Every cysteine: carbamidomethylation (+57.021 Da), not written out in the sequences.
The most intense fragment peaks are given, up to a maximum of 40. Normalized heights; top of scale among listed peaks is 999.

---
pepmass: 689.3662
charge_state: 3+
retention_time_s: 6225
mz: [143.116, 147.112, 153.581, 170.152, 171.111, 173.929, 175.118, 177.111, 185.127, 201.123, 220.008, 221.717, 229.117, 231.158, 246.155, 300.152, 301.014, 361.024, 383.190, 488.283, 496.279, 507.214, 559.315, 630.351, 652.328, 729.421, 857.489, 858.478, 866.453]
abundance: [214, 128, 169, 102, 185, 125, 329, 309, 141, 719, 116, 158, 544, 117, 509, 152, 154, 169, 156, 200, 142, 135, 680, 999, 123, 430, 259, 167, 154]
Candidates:
1. DLATLKQFYEGAVAALEAR (0.99)
Elemental formula: C93H148N24O29 | Theoretical neutral mass: 2065.0844 Da | Mass error: -3.7 ppm | Bond coverage: 8 of 18 | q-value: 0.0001 | Organism: Nitrospira moscoviensis | Order taken from the database: D1-L2, T4-A12, L16-E17
Fragment ions:
- y6, 630.351
- a2, 201.123
- y5, 559.315
- b2, 229.117
- y2, 246.155
- y7, 729.421
- y1, 175.118
- int. AV-28, 143.116
- y4, 488.283
- int. AV, 171.111
- b4-18, 383.190
- b3, 300.152
- int. LA, 185.127

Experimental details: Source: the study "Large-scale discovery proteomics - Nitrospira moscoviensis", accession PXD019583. Derived from Nitrospira moscoviensis. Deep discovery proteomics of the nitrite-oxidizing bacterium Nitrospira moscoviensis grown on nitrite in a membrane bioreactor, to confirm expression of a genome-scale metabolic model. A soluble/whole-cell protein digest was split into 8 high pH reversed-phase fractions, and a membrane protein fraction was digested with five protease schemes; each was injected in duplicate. Sample conditions: run type: fraction series; strain: M-1; genome: NZ_CP011801.1; material: cells; medium: NOB mineral salts medium with nitrite; setting: membrane bioreactor, steady state; extract: soluble protein fraction, high pH reversed-phase fractionated; fraction: high pH fraction 7. Digested with trypsin. Data were collected on Q Exactive.